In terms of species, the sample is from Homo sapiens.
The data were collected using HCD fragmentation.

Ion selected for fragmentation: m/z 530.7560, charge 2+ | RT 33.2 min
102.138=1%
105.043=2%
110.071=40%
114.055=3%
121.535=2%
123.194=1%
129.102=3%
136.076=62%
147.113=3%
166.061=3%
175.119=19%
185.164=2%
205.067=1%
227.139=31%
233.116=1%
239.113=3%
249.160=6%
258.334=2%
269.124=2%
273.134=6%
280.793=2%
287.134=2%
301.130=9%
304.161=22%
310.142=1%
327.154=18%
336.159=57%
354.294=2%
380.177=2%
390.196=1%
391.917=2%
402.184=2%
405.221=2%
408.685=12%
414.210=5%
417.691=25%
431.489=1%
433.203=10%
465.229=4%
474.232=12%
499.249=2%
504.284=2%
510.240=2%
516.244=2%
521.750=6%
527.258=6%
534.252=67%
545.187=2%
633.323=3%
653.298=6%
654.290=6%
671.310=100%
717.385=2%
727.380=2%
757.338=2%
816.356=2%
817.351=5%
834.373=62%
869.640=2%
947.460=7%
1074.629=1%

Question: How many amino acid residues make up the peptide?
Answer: The peptide is 8 residues long.

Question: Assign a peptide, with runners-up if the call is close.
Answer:
1. [Acetyl]-ALYHTEER | almost certain

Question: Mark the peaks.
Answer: 110.071 H immonium, 114.055 b1, 136.076 Y immonium, 175.119 y1, 227.139 b2, 239.113 int. HT, 273.134 int. YH-CO, 287.134 y2-NH3, 301.130 int. YH, 304.161 y2, 327.154 y5-H2O^2+, 336.159 y5^2+, 408.685 y6-H2O^2+, 414.210 int. LYH, 417.691 y6^2+, 433.203 y3, 465.229 y7-H2O^2+, 474.232 y7^2+, 516.244 y4-H2O, 521.750 precursor-H2O^2+, 527.258 b4, 534.252 y4, 653.298 y5-H2O, 654.290 y5-NH3, 671.310 y5, 816.356 y6-H2O, 817.351 y6-NH3, 834.373 y6, 947.460 y7

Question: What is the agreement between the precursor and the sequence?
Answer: Calc. m/z 530.7565, error -1.0 ppm.

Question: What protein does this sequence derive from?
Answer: Inorganic pyrophosphatase 2, mitochondrial (PPA2, Q9H2U2), residues 33 to 40.

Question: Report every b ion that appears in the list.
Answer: b1, b2 and b4.

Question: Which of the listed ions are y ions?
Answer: y1, y2, y3, y4, y5, y6 and y7.